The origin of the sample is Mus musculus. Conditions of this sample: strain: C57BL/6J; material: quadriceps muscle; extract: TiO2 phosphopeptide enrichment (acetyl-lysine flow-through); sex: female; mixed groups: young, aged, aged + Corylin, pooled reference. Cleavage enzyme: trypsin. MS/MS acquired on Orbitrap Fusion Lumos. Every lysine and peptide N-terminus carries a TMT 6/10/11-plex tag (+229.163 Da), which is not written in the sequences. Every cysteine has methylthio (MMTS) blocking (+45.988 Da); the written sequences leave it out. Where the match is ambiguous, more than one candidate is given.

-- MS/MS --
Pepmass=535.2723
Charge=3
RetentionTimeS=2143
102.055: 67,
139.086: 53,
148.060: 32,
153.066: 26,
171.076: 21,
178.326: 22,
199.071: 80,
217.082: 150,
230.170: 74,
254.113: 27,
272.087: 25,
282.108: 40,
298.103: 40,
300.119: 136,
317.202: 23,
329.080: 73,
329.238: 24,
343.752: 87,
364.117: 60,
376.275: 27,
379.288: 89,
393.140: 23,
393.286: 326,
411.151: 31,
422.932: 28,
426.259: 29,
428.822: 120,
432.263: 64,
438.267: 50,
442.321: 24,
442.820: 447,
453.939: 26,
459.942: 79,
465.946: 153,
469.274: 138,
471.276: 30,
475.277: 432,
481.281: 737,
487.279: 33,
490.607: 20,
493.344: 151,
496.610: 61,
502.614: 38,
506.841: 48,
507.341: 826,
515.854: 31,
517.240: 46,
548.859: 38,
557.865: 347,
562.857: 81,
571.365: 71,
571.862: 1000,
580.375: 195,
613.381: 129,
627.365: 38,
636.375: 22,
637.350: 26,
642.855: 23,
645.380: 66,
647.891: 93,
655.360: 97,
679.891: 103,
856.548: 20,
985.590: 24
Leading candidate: VKVVEEM(ox)S(ph)E - 99%
Theoretical neutral mass: 1602.7982 Da
Mass error: -1.9 ppm
Explained intensity: 45%
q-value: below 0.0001
From protein: H/ACA ribonucleoprotein complex subunit DKC1 (Dkc1, Q9ESX5)
Position in protein: 501-509
Taxon: Mus musculus
Order not fixed by the main ion series: none
Ions assigned: imm(E) (102.06); y(1) (148.06); y(2)-98 (217.08); cleaved tag (230.17); b(1) (329.24); b(2)^2+ (343.75); y(3)-98 (364.12); b(3)^2+ (393.29); b(4)^2+ (442.82); prec-98^3+ (502.61); b(5)^2+ (507.34); b(6)-18^2+ (562.86); b(6)^2+ (571.86); b(7)-18^2+ (636.38); b(7)^2+ (645.38); b(8)-98^2+ (679.89)